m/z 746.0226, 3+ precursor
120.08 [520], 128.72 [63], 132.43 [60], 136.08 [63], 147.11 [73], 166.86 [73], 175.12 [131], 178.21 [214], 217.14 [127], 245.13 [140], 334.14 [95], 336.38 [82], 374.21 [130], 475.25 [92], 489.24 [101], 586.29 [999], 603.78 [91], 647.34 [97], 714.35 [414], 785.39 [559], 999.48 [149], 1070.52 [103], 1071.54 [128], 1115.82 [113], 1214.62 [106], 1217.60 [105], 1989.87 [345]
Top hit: MLVGMVDC[+57.0215]IFADVAQPDQAR [0.99]
Mods: carbamidomethylation on C8
Chemical formula: C95H154N26O30S3
Calculated monoisotopic mass: 2235.0486 Da
Mass error: -1.2 ppm
Share of listed intensity explained: 69%
Bonds covered: 10 of 19
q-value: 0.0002
Precursor neutral mass: 2235.046 Da
Order not shown by the fragments: M1-L2, V3-I9, D12-V13, Q18-A19
Annotation: {"586.29": "y5+", "785.39": "y7+", "120.08": "F immonium", "714.35": "y6+", "999.48": "y9+", "245.13": "b2+", "175.12": "y1+", "374.21": "y3+", "217.14": "a2+", "1217.60": "y11+", "1070.52": "y10+", "489.24": "y4+", "334.14": "internal FAD"}

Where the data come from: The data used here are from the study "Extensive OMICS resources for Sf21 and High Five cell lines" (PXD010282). The study covers Spodoptera frugiperda and Trichoplusia ni. Peptides were generated by digestion with trypsin. Processing: isotope clusters collapsed and converted to charge 1; other peaks left as measured.